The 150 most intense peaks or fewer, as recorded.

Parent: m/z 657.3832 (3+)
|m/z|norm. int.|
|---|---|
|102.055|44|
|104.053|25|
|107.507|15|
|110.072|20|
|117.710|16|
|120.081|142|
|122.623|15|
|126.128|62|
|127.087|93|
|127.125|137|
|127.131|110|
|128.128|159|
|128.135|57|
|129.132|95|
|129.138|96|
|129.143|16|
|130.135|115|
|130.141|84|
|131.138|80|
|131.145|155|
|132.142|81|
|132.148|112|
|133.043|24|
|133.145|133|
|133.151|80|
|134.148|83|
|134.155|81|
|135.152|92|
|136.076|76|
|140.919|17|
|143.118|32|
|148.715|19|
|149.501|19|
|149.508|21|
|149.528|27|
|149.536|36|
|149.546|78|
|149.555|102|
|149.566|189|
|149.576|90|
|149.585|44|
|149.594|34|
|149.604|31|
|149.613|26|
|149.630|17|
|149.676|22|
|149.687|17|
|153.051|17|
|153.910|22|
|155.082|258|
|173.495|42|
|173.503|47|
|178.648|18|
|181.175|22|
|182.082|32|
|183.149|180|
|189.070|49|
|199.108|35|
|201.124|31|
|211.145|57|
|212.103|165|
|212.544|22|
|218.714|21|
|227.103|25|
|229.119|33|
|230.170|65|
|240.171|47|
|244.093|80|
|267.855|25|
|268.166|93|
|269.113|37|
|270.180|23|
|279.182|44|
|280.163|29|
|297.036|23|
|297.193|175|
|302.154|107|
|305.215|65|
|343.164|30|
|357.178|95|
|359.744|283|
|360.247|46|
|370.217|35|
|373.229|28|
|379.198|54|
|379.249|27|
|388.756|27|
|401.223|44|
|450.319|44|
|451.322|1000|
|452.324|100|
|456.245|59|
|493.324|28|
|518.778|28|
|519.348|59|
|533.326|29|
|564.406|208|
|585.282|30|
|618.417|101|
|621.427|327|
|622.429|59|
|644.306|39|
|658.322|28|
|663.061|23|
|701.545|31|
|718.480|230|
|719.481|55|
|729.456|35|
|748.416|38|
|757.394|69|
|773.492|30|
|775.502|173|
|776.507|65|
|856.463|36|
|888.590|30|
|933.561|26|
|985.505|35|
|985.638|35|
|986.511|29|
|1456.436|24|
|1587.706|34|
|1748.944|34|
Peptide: MGLVDQLVEPLGPGIK(tmtpro), probability 0.99
Modified residues: a TMTpro tag on K16; Elemental formula: C83[13C]7H153N19[15N]2O25S; Monoisotopic mass: 1969.1243 Da; Precursor error: +1.8 ppm; Matched intensity: 71%; Protein: Trifunctional enzyme subunit alpha, mitochondrial (Hadha, Q8BMS1); Observed mass: 1969.128 Da; Residues whose order the peaks leave open: M1-G2, D5-Q6
Peak assignments: 451.322: y1, 564.406: y2, 621.427: y3, 718.480: y4, 359.744: y4(2+), 775.502: y5, 888.590: y6, 985.638: y7, 493.324: y7(2+), 189.070: b2, 302.154: b3, 401.223: b4, 644.306: b6, 757.394: b7, 856.463: b8, 985.505: b9, 373.229: a4, 127.087: internal-GP-CO, 155.082: internal-GP, 183.149: internal-PL-CO, 199.108: internal-EP-CO, 201.124: internal-VE-CO, 211.145: internal-PL, 212.103: internal-GPG, 227.103: internal-EP, 229.119: internal-VE, 244.093: internal-DQ, 268.166: internal-PLG, 270.180: internal-GLV, 343.164: internal-VDQ, 357.178: internal-DQL, 456.245: internal-LVDQ, 102.055: imm E, 104.053: imm M, 305.215: tag ion, 126.128: reporter, 127.125: reporter, 127.131: reporter, 128.128: reporter, 128.135: reporter, 129.132: reporter, 129.138: reporter, 129.143: reporter, 130.135: reporter, 130.141: reporter, 131.138: reporter, 131.145: reporter, 132.142: reporter, 132.148: reporter, 133.145: reporter, 133.151: reporter, 134.148: reporter, 134.155: reporter, 135.152: reporter, 360.247: y4(2+) iso1, 452.324: y1 iso1, 622.429: y3 iso1, 719.481: y4 iso1, 776.507: y5 iso1, 986.511: b9 iso1

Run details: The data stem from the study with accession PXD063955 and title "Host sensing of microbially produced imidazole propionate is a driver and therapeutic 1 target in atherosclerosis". Taxonomy: Mus musculus. The protease here was trypsin. Mass spectrometer: Orbitrap Fusion. Fragmentation method: HCD.